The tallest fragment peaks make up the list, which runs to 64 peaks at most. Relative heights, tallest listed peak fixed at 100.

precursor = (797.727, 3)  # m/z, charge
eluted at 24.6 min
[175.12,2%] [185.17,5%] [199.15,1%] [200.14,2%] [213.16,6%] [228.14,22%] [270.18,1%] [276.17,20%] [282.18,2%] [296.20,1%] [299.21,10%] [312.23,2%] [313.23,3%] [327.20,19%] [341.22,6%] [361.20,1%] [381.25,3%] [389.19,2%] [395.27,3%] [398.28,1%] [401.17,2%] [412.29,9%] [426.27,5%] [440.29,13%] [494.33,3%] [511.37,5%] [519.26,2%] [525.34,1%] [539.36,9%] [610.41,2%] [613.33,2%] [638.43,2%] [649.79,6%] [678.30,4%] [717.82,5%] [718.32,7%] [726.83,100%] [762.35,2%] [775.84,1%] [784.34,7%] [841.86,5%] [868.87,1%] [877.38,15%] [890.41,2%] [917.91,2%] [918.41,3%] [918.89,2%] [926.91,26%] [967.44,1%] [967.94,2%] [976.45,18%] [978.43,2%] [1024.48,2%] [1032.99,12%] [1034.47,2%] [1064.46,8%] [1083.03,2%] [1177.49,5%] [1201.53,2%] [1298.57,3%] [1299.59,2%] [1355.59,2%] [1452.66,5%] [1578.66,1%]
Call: GGLVLVVADDPGPHSSQNEQDTR
Confidence: 99%
PTMs: none; Molecular formula: C99H159N31O38; Calculated mass: 2390.1462 Da; Intensity explained: 89%; Bond coverage: 17 of 22; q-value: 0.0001; Precursor neutral mass: 2390.159 Da
Fragment matches:
[175.12,2%] [y1] [185.17,5%] [int LV-28] [199.15,1%] [int VV] [200.14,2%] [a3] [213.16,6%] [int LV] [228.14,22%] [b3] [270.18,1%] [int GLV] [276.17,20%] [y2] [282.18,2%] [n/a] [296.20,1%] [n/a] [299.21,10%] [a4] [312.23,2%] [int VLV] [313.23,3%] [n/a] [327.20,19%] [b4] [341.22,6%] [n/a] [361.20,1%] [n/a] [381.25,3%] [n/a] [389.19,2%] [int PGPH] [395.27,3%] [n/a] [398.28,1%] [n/a] [401.17,2%] [int VADD] [412.29,9%] [a5] [426.27,5%] [n/a] [440.29,13%] [b5] [494.33,3%] [n/a] [511.37,5%] [a6] [519.26,2%] [y4] [525.34,1%] [n/a] [539.36,9%] [b6] [610.41,2%] [n/a] [613.33,2%] [n/a] [638.43,2%] [b7] [649.79,6%] [y11^2] [678.30,4%] [y12^2] [717.82,5%] [y13-18^2] [718.32,7%] [y13-17^2] [726.83,100%] [y13^2] [762.35,2%] [y6] [775.84,1%] [y14-17^2] [784.34,7%] [y14^2] [841.86,5%] [y15^2] [868.87,1%] [y16-17^2] [877.38,15%] [y16^2] [890.41,2%] [y7] [917.91,2%] [y17-18^2] [918.41,3%] [y17-17^2] [918.89,2%] [n/a] [926.91,26%] [y17^2] [967.44,1%] [y18-18^2] [967.94,2%] [y18-17^2] [976.45,18%] [y18^2] [978.43,2%] [n/a] [1024.48,2%] [y19-17^2] [1032.99,12%] [y19^2] [1034.47,2%] [n/a] [1064.46,8%] [y9] [1083.03,2%] [n/a] [1177.49,5%] [n/a] [1201.53,2%] [y10] [1298.57,3%] [y11] [1299.59,2%] [n/a] [1355.59,2%] [y12] [1452.66,5%] [y13] [1578.66,1%] [n/a]

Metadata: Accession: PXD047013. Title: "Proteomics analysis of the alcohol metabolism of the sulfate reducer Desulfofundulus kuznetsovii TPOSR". The sample was sourced from Desulfofundulus sp. TPOSR. Conditions of this sample: strain: TPOSR (DSM 110707); genome: GCF_011393055.1; material: cells; treatment: lactate (20 mM) as electron donor; time: mid-exponential phase. The enzyme used for digestion was trypsin. Peptides were fragmented with HCD and the spectra were recorded on Orbitrap Exploris 480.